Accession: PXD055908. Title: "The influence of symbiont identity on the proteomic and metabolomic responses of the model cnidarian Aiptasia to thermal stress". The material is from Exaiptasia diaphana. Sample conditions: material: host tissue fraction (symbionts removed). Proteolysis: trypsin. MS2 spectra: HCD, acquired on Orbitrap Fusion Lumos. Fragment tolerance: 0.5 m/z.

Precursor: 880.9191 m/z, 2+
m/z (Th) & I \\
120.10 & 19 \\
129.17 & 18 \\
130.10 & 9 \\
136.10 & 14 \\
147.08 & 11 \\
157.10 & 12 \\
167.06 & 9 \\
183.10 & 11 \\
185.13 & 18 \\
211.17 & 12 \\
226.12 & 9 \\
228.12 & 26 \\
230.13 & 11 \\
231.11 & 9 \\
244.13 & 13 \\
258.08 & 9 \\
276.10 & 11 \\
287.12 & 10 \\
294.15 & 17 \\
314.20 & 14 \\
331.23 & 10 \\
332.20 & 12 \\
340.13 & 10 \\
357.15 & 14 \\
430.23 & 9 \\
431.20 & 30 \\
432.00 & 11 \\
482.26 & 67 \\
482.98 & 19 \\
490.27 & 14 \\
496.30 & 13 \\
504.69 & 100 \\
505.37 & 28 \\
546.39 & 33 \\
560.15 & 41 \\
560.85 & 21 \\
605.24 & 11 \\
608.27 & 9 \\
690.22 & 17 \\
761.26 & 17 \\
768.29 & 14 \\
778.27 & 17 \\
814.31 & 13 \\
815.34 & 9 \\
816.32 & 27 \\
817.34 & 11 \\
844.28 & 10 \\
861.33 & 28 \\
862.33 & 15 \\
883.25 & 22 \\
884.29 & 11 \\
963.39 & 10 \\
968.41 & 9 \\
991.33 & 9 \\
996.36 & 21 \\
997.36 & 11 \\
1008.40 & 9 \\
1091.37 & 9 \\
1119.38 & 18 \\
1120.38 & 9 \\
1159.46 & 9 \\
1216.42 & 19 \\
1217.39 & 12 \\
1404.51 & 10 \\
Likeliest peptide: LNESTGYIDYDTLEK
Certainty: secure, 99%
Other possibilities: none in contention
Elemental formula: C77H117N17O30
Explained intensity: 28%
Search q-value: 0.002
From protein: glycine hydroxymethyltransferase (A0A913WPK2)
Residues: 186-200
Taxon: Exaiptasia diaphana
Observed mass: 1759.824 Da
Interpreted peaks:
147.08 y1
276.10 y2
490.27 y4
605.24 y5
768.29 y6
883.25 y7
996.36 y8
1159.46 y9
1216.42 y10
1404.51 y12
228.12 b2
357.15 b3
258.08 y2-H2O
211.17 b2-NH3
340.13 b3-NH3
861.33 b8-NH3
136.10 immonium Y
862.33 b8-NH3 isotope
884.29 y7 isotope
997.36 y8 isotope
1217.39 y10 isotope